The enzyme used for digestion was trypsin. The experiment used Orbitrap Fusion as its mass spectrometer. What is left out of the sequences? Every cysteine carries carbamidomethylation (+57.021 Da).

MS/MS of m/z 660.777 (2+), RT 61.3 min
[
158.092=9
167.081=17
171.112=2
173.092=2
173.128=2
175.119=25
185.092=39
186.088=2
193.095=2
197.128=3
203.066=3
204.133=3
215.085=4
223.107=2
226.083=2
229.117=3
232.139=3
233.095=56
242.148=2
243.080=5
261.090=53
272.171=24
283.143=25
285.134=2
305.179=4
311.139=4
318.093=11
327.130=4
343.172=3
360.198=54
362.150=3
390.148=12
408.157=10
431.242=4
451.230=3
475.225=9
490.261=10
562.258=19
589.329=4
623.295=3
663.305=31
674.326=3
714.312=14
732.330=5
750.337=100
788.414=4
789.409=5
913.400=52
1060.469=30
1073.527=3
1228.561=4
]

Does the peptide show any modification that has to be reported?
No.

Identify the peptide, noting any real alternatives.
EMFYSTSDQGR
P(correct): 0.99

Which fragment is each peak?
| m/z | ion |
|---|---|
| 158.092 | y1-NH3 |
| 175.119 | y1 |
| 186.088 | int QG |
| 203.066 | int SD |
| 232.139 | y2 |
| 233.095 | a2 |
| 243.080 | b2-H2O |
| 261.090 | b2 |
| 283.143 | int FY-CO |
| 311.139 | int FY |
| 343.172 | y3-NH3 |
| 360.198 | y3 |
| 390.148 | b3-H2O |
| 408.157 | b3 |
| 475.225 | y4 |
| 562.258 | y5 |
| 663.305 | y6 |
| 732.330 | y7-H2O |
| 750.337 | y7 |
| 913.400 | y8 |
| 1060.469 | y9 |

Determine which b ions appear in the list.
b2 and b3.

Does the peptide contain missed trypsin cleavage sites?
It has none.

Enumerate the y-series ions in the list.
y1, y2, y3, y4, y5, y6, y7, y8 and y9.

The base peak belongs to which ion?
The ion y7 gives the peak at m/z 750.337; it corresponds to the last 7 residues (STSDQGR), charge 1+.